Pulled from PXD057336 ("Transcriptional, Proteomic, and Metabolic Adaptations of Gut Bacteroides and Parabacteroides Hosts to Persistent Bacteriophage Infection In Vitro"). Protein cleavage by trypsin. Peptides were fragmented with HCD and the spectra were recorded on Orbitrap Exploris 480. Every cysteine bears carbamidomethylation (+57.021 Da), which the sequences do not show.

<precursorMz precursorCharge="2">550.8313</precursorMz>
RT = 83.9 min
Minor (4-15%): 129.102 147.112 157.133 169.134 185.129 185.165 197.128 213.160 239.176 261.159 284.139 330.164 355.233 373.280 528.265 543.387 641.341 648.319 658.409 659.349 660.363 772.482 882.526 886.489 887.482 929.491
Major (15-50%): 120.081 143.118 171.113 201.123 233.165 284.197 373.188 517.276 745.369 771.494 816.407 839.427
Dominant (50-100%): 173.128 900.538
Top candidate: TVEIDGILLK [near certain]
Theoretical neutral mass: 1099.6489 Da
Intensity explained: 38%
Protein: Pyruvate, phosphate dikinase (DWX27_00465, A0A412PJ88)
Organism: Bacteroides intestinalis
Peak labels: y1-H2O = 129.102, y1 = 147.112, a2 = 173.128, b2 = 201.123, b3 = 330.164, y3 = 373.280, y5 = 543.387, y6 = 658.409, y7 = 771.494, y8-H2O = 882.526, y8 = 900.538
Apparently also in the isolation window: GLLAPMPWSK (2+), giving b2 = 171.113, b3 = 284.197, b4 = 355.233, y4 = 517.276, y5 = 648.319, y6 = 745.369, y7 = 816.407, y8 = 929.491